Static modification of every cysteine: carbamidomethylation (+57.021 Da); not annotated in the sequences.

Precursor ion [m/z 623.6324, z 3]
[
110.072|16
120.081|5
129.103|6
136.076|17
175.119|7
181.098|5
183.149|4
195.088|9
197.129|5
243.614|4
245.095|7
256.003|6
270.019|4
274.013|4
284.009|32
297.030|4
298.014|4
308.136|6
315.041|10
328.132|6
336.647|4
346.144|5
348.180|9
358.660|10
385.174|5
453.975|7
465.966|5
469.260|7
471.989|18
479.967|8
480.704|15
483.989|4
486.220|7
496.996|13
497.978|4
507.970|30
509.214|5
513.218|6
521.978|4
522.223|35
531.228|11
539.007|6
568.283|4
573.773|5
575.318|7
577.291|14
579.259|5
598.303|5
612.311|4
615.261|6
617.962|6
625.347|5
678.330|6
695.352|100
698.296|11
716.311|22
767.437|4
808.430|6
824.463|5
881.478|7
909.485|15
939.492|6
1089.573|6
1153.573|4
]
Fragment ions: {"y1": 175.119, "y3": 469.260, "y4": 598.303, "y5": 695.352, "y5^2": 348.180, "y6": 808.430, "y7": 909.485, "y9": 1153.573, "y9^2": 577.291, "b2": 195.088, "b5": 486.220, "b5^2": 243.614, "b6": 615.261, "b6^2": 308.136, "b7": 716.311, "b7^2": 358.660, "b9^2": 480.704, "b10^2": 531.228, "y5-NH3": 678.330, "y9-CH4SO": 1089.573, "y9-H2O^2": 568.283, "b7-H2O": 698.296, "b10-H2O^2": 522.223, "precursor-NH3^3": 617.962, "PM[+15.9949] internal": 245.095, "TPM[+15.9949]-H2O internal": 328.132, "TPM[+15.9949] internal": 346.144, "imm H": 110.072, "imm F": 120.081}
Top candidate: HGPGHETPM[+15.9949]TIPEFFR, 0.99
Modifications: oxidation on M9
Molecular formula: C84H121N23O24S
Theoretical neutral mass: 1867.8676 Da
Precursor error: +4.2 ppm
Protein's organism: Homo sapiens
Neutral mass: 1867.875 Da

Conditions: Sample organism: Homo sapiens. Proteins were digested with trypsin. Which fragmentation method? HCD.